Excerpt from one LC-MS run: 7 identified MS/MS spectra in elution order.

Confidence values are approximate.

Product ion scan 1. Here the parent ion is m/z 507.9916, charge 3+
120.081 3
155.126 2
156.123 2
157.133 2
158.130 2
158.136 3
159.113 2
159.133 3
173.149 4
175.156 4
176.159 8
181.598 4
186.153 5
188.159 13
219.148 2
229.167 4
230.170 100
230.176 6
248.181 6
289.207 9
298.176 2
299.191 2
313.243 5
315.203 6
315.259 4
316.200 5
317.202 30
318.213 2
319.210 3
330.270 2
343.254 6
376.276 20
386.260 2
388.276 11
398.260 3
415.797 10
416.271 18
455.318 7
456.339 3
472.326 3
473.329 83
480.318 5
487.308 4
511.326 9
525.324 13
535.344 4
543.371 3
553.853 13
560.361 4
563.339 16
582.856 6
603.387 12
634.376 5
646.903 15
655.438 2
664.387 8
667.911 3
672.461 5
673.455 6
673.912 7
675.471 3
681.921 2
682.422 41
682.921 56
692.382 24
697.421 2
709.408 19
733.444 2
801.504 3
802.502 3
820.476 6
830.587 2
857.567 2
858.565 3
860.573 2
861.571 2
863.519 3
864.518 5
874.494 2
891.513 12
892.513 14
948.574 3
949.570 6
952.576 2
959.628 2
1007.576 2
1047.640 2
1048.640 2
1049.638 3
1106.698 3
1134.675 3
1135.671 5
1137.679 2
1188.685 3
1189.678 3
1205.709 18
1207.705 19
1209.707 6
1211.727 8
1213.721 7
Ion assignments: imm(F) at 120.081, whole tag at 230.170, a1+ at 289.207, b1+ at 317.202, y1+ at 376.276, a2+ at 388.276, b2-H2O+ at 398.260, y3++ at 415.797, b2+ at 416.271, y2-H2O+ at 455.318, y2+ at 473.329, y4++ at 480.318, b5++ at 525.324, a3+ at 535.344, y5++ at 553.853, b3+ at 563.339, y6++ at 603.387, int(FEK[TMT6plex]) at 634.376, a4+ at 664.387, b4+ at 692.382, int(VFEK[TMT6plex]) at 733.444, y3+ at 830.587, y4+ at 959.628, b5+ at 1049.638, y5+ at 1106.698
Top hit: [TMT6plex]-SVFEK[TMT6plex]PK[TMT6plex] 0.99
Monoisotopic mass: 1520.9535 Da; Protein match: T-cell immunomodulatory protein (Itfg1, Q8R4E1)

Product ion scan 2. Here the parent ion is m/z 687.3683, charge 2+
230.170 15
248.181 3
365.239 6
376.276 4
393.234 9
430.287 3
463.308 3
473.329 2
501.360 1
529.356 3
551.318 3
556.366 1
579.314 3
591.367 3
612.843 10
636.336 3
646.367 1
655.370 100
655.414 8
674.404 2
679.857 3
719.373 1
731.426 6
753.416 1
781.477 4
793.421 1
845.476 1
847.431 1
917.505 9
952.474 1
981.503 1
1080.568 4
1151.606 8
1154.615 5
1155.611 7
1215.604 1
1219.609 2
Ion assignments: whole tag at 230.170, a1+ at 365.239, y1+ at 376.276, b1+ at 393.234, y2+ at 463.308, a2+ at 551.318, b2+ at 579.314, y3+ at 591.367, b3+ at 636.336, precursor-CH4SO++ at 655.370, y4-CH4SO+ at 674.404, b4-CH4SO+ at 719.373, y5-CH4SO+ at 731.426, b5-CH4SO+ at 847.431, y6-CH4SO+ at 917.505, y6+ at 981.503
Top hit: [TMT6plex]-YWGM[Oxidation]QSK[TMT6plex] 0.90
Monoisotopic mass: 1372.7215 Da; Protein match: Phosphatidylinositol transfer protein, membrane-associated 2 (Pitpnm2, A0A8I6AUE0)

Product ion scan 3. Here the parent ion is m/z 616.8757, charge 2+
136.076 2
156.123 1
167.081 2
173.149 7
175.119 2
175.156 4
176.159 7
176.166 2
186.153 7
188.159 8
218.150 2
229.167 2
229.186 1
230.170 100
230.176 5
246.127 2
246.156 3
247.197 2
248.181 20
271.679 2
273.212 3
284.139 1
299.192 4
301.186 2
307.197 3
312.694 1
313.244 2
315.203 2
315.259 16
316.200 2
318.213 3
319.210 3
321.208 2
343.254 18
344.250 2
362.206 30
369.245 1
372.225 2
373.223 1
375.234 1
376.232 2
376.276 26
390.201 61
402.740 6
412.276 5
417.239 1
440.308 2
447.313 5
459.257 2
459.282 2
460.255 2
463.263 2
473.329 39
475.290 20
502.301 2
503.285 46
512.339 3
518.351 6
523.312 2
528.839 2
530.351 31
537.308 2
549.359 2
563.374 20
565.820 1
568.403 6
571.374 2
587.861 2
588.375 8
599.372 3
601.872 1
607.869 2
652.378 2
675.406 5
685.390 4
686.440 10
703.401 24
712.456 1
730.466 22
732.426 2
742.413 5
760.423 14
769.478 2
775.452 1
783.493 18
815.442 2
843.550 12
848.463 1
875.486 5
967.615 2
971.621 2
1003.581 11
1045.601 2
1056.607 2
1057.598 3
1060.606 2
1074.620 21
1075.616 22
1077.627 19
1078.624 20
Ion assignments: whole tag at 230.170, a1+ at 362.206, y1+ at 376.276, b1+ at 390.201, y2+ at 473.329, a2+ at 475.290, b2+ at 503.285, y3-H2O+ at 512.339, y3+ at 530.351, a3+ at 588.375, y4-H2O+ at 599.372, precursor-H2O++ at 607.869, a4+ at 675.406, b4-H2O+ at 685.390, b4+ at 703.401, y5-H2O+ at 712.456, y5+ at 730.466, a5+ at 732.426, b5-H2O+ at 742.413, b5+ at 760.423, y6+ at 843.550
Top hit: [TMT6plex]-C[Carbamidomethyl]LLSGPK[TMT6plex] 0.90
Monoisotopic mass: 1231.7364 Da; Protein match: GPI-anchor transamidase component PIGS (Pigs, Q5XI31)

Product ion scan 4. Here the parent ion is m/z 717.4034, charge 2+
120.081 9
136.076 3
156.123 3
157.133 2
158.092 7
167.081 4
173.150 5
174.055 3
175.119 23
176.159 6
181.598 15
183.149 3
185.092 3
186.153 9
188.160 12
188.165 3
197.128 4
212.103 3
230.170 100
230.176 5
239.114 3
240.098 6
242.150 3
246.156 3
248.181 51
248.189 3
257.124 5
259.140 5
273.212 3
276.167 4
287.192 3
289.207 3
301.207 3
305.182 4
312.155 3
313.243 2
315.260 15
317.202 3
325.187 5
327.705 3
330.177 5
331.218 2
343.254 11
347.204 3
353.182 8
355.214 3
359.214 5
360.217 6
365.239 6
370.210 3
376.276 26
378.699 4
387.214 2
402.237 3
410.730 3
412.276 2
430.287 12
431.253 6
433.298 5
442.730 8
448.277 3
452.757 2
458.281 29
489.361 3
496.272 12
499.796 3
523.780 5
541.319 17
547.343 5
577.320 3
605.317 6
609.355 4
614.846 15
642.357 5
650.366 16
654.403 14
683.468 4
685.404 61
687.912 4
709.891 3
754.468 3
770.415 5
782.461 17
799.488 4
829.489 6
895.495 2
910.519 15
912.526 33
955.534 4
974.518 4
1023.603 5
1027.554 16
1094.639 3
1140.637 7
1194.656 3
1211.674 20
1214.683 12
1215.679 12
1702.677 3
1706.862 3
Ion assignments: y1-NH3+ at 158.092, y1+ at 175.119, whole tag at 230.170, y2-NH3+ at 259.140, y2+ at 276.167, a1+ at 315.260, y3-NH3+ at 330.177, b1+ at 343.254, y3+ at 347.204, a2+ at 430.287, b2+ at 458.281, b3-CH4SO+ at 541.319, a3+ at 577.320, b3+ at 605.317, b4-CH4SO+ at 654.403, precursor-CH4SO++ at 685.404, b5-CH4SO+ at 782.461, y7+ at 829.489, b6-CH4SO+ at 910.519, y8-CH4SO+ at 912.526, b6+ at 974.518, b7-CH4SO+ at 1023.603, y9-CH4SO+ at 1027.554, b8-CH4SO+ at 1094.639, b8-H2O+ at 1140.637
Top hit: [TMT6plex]-LDM[Oxidation]LQQIATR 0.99
Monoisotopic mass: 1432.7911 Da; Protein match: Dystonin (Dst, A0A8I5ZQD4)

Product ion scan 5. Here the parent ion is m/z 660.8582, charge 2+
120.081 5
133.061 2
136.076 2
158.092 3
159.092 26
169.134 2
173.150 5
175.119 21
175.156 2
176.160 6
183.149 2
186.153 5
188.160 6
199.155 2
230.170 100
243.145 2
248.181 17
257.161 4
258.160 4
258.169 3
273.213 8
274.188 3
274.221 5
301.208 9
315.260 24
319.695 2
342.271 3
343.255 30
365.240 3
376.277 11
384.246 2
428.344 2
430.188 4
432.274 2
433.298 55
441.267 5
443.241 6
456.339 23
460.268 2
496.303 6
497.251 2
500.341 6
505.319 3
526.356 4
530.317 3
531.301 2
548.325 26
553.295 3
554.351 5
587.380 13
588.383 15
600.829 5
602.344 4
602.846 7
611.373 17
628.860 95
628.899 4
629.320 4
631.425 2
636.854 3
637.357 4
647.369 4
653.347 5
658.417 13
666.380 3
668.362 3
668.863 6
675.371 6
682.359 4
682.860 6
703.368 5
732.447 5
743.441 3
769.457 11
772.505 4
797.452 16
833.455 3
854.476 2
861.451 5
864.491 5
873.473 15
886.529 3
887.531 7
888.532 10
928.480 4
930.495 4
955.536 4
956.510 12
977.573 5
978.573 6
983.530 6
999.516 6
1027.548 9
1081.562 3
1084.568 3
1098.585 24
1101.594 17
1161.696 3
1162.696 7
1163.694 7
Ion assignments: y1-NH3+ at 158.092, imm(W) at 159.092, y1+ at 175.119, whole tag at 230.170, y2-NH3+ at 257.161, a1+ at 273.213, y2+ at 274.188, b1+ at 301.208, b2-CH4SO+ at 384.246, b3-CH4SO+ at 441.267, y3-NH3+ at 443.241, y3+ at 460.268, b4-CH4SO+ at 554.351, b5-CH4SO+ at 611.373, precursor-CH4SO++ at 628.860, y4-NH3+ at 629.320, b5+ at 675.371, y5+ at 703.368, b6-CH4SO+ at 797.452, a6+ at 833.455, b6+ at 861.451, y7+ at 873.473, y8-CH4SO+ at 956.510, b7-CH4SO+ at 983.530
Top hit: [TMT6plex]-AM[Oxidation]GIGWWVR 0.90
Monoisotopic mass: 1319.7012 Da; Protein match: Dmx-like 2 (Dmxl2, F1M3W5)

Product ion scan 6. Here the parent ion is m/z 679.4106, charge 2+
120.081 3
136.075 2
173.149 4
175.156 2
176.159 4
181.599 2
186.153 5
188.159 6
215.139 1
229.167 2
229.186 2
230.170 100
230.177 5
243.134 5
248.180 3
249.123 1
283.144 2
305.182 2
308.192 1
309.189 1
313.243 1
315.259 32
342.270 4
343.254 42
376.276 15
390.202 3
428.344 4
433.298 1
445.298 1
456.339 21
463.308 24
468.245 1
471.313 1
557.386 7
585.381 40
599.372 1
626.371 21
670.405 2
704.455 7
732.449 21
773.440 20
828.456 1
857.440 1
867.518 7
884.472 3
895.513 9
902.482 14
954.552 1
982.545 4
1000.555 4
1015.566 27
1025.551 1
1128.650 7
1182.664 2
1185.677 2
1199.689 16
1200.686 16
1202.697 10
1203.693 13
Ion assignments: imm(F) at 120.081, imm(Y) at 136.075, int(LE-CO) at 215.139, whole tag at 230.170, int(LE) at 243.134, a1+ at 315.259, b1+ at 343.254, y1+ at 376.276, int(LEF) at 390.202, a2+ at 428.344, y2-H2O+ at 445.298, b2+ at 456.339, y2+ at 463.308, a3+ at 557.386, b3+ at 585.381, y3+ at 626.371, precursor-H2O++ at 670.405, a4+ at 704.455, b4+ at 732.449, y4+ at 773.440, a5+ at 867.518, y5-H2O+ at 884.472, b5+ at 895.513, y5+ at 902.482, a6+ at 954.552, b6+ at 982.545, y6+ at 1015.566
Top hit: [TMT6plex]-ILEFYSK[TMT6plex] 0.99
Monoisotopic mass: 1356.8059 Da

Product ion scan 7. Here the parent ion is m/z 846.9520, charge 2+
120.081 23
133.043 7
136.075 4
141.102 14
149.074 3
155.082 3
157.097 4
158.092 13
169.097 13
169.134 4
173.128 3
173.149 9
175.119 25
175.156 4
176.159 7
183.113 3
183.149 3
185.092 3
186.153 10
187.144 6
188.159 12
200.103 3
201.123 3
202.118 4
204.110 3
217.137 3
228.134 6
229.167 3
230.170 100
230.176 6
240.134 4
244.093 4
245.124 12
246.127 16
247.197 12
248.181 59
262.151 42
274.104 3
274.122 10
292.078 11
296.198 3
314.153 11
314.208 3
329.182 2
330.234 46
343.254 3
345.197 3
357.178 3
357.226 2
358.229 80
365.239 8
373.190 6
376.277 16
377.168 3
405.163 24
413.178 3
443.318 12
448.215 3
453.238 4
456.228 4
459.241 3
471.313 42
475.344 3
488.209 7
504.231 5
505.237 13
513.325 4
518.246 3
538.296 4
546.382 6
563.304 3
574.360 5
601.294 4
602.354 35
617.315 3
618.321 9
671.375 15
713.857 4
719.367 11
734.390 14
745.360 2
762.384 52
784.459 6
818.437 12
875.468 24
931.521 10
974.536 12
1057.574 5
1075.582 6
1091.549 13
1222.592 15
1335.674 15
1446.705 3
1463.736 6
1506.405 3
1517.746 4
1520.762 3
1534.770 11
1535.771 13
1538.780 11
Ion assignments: imm(C(cam)) at 133.043, y1-NH3+ at 158.092, int(VT-CO) at 173.128, y1+ at 175.119, int(VT-H2O) at 183.113, int(VT) at 201.123, int(LGG) at 228.134, whole tag at 230.170, int(GGE) at 244.093, y2-NH3+ at 245.124, int(C[Carbamidomethyl]I-CO) at 246.127, y2+ at 262.151, int(GES) at 274.104, int(C[Carbamidomethyl]I) at 274.122, int(MC[Carbamidomethyl]) at 292.078, int(IVT-H2O) at 296.198, int(IVT) at 314.208, int(TLGG) at 329.182, a1+ at 330.234, int(LGGE) at 357.178, b1+ at 358.229, int(C[Carbamidomethyl]IV) at 373.190, int(LMC[Carbamidomethyl]) at 405.163, a2+ at 443.318, y4+ at 448.215, b2+ at 471.313, y5-NH3+ at 488.209, int(MC[Carbamidomethyl]IV) at 504.231, y5+ at 505.237, int(LMC[Carbamidomethyl]I) at 518.246, a3+ at 574.360, y6-NH3+ at 601.294, b3+ at 602.354, y6+ at 618.321, y7+ at 719.367, a4+ at 734.390, b4-NH3+ at 745.360, b4+ at 762.384, y8+ at 818.437, b5+ at 875.468, y9+ at 931.521, b6+ at 974.536, b7-H2O+ at 1057.574, b7+ at 1075.582, y10+ at 1091.549, y11+ at 1222.592, y12+ at 1335.674
Top hit: [TMT6plex]-QLMC[Carbamidomethyl]IVTLGGESR 0.99
Monoisotopic mass: 1691.8902 Da; Protein match: Intercellular adhesion molecule 5 (Icam5, D4A435)

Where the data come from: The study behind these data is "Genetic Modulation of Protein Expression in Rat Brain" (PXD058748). Sample source (organism): Rattus norvegicus. Whole brain lysed in urea, Lys-C and trypsin digestion, 11-plex or 16-plex TMT labelling, offline basic reversed-phase fractionation, acidic LC-MS/MS on Orbitrap Fusion. The sample: material: whole brain. Proteolytic enzyme: trypsin. The fragmentation method was HCD, and the measurements were made on Orbitrap Fusion.